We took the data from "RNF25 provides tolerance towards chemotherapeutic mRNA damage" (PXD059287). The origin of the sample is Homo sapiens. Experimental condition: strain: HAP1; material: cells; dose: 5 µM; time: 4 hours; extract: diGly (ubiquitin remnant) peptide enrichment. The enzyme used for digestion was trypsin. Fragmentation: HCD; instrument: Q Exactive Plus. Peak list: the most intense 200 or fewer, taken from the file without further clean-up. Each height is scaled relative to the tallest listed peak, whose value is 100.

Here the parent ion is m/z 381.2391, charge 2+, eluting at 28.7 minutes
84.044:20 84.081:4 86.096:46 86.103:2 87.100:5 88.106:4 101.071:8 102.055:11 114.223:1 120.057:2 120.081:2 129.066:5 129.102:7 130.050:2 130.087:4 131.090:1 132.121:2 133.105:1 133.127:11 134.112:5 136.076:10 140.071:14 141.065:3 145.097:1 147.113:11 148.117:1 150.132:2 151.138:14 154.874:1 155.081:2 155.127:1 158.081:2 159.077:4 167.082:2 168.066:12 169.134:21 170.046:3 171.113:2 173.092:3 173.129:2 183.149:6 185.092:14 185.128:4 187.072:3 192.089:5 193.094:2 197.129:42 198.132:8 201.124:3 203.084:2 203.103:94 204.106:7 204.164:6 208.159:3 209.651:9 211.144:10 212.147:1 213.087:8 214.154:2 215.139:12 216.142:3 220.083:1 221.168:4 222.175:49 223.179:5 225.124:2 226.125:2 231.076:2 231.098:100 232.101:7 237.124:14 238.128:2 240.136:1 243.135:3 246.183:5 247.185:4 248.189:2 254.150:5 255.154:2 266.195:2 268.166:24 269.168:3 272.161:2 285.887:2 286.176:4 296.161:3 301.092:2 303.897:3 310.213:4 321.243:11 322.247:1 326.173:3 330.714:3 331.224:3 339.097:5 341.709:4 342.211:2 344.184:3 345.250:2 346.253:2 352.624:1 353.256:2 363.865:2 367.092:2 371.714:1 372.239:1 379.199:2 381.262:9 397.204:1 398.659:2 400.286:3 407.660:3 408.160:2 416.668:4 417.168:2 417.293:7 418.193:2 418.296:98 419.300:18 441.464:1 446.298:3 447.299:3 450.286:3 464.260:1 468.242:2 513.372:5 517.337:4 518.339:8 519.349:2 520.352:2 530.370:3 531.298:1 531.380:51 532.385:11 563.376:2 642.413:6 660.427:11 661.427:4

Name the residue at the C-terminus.
K, that is, lysine.

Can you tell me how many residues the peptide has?
Its length is 7 residues.

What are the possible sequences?
TEIPVAK[Label:2H(4)] 99%

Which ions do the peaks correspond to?
231.098 = b2, 418.296 = y4, 203.103 = a2, 531.380 = y5, 222.175 = y2, 86.096 = imm(L/I), 197.129 = internal-PV, 268.166 = internal-PVA, 169.134 = internal-PV-CO, 84.044 = imm(E-H2O), 419.300 = y4 iso1, 151.138 = y1, 215.139 = internal-EI-CO, 532.385 = y5 iso1, 133.127 = y1-H2O, 660.427 = y6, 321.243 = y3, 102.055 = imm(E), 211.144 = internal-IP, 209.651 = y4(2+), 213.087 = b2-H2O, 198.132 = internal-PV iso1, 204.106 = a2 iso1, 232.101 = b2 iso1, 204.164 = y2-H2O, 183.149 = internal-IP-CO, 642.413 = y6-H2O, 134.112 = y1-NH3, 87.100 = imm(L/I) iso1, 223.179 = y2 iso1, 661.427 = y6 iso1, 310.213 = internal-IPV, 243.135 = internal-EI, 400.286 = y4-H2O, 216.142 = internal-EI-CO iso1, 269.168 = internal-PVA iso1, 326.173 = b3-H2O, 330.714 = y6(2+), 344.184 = b3, 171.113 = internal-VA, 225.124 = internal-EI-H2O, 266.195 = y5(2+), 212.147 = internal-IP iso1, 372.239 = precursor-H2O(2+), 322.247 = y3 iso1